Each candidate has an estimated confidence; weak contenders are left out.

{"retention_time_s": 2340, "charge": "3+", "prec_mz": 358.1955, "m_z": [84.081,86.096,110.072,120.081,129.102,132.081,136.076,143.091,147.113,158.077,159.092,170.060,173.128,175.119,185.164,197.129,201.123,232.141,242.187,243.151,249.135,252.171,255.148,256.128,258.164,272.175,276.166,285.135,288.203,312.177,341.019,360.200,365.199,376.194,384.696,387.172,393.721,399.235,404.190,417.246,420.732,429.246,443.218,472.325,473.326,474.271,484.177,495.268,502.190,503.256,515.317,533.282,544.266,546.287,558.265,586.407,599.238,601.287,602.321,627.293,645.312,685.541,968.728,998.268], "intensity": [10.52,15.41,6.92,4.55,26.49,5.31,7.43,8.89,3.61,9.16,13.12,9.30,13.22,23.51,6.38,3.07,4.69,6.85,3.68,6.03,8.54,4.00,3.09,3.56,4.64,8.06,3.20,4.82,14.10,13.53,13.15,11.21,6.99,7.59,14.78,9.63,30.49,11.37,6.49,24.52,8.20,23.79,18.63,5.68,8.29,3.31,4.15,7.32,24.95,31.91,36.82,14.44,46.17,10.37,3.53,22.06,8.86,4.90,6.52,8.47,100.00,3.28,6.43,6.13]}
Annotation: y1 +R (175.119), y2 +H (312.177), y3 +M (443.218), y4 +T (544.266), y5 +T (645.312), a2 (272.175), immonium K-NH3 (84.081), immonium L/I (86.096), immonium H (110.072), immonium W (159.092)
Best match: WIKTTMHR (99%)
Modified residues: none; Intensity explained: 32%; Backbone bonds with an ion: 5 of 7; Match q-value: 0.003; Source protein: Factor VII-activating protease (Habp2, Q8K0D2); Residues: 547-554; Organism: Mus musculus; Measured neutral mass: 1071.565 Da; Termini: one end was not made by the enzyme

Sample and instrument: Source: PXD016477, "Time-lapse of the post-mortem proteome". Sampled organism(s): Mus musculus. Peptides were generated by digestion with trypsin. Spectra from Q Exactive.